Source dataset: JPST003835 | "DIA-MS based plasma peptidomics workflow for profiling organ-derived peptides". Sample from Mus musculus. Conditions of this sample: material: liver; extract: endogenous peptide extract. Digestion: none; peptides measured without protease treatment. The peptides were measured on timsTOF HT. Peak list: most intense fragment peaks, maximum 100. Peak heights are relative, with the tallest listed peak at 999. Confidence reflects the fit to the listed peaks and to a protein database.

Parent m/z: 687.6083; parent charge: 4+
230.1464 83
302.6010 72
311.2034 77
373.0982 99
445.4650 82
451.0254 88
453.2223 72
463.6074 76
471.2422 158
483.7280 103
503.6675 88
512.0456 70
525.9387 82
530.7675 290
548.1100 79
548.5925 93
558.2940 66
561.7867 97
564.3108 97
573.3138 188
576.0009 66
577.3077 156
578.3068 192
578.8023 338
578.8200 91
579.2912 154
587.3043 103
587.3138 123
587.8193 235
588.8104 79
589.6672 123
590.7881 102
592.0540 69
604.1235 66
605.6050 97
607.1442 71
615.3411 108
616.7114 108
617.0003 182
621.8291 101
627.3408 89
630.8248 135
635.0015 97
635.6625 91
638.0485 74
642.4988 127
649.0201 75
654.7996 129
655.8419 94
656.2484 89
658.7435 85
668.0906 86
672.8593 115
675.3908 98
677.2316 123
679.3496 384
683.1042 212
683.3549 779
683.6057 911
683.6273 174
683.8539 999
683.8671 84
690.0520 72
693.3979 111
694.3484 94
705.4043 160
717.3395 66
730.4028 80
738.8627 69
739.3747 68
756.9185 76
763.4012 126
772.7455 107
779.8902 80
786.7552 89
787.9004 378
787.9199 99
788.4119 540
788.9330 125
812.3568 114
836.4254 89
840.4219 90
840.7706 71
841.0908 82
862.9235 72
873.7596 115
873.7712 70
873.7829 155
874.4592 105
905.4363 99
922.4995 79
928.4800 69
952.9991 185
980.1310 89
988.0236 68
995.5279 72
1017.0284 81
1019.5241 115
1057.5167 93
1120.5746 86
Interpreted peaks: precursor-NH3++++ 2nd isotope at 683.8539 | precursor-NH3++++ isotope at 683.6057 | precursor-NH3++++ at 683.3549 | y13++ at 787.9004 | b10-NH3++ at 578.8023 | b9++ at 530.7675 | precursor-H2O++++ at 683.1042 | b10-H2O++ at 578.3068 | b8-H2O++ at 471.2422 | b15+++ at 577.3077 | y19+++ at 763.4012 | b10++ at 587.3138 | y7+ at 905.4363 | y16+++ at 635.0015 | b2+ at 230.1464 | y7++ at 453.2223 | y22+++ at 873.7712 | y12++ at 739.3747 | b6+ at 717.3395
First choice: KTETQEKNTLPTKETIEQEKRSE, highly likely
Modifications: none
Formula: C114H195N33O45
Error: +2.0 ppm
Share of listed intensity explained: 37%
Organism: Mus musculus
Neutral mass: 2746.404 Da
Order not fixed by the main ion series: E3-T4, Q5-E6, N8-T9, T12-T15, E17-E23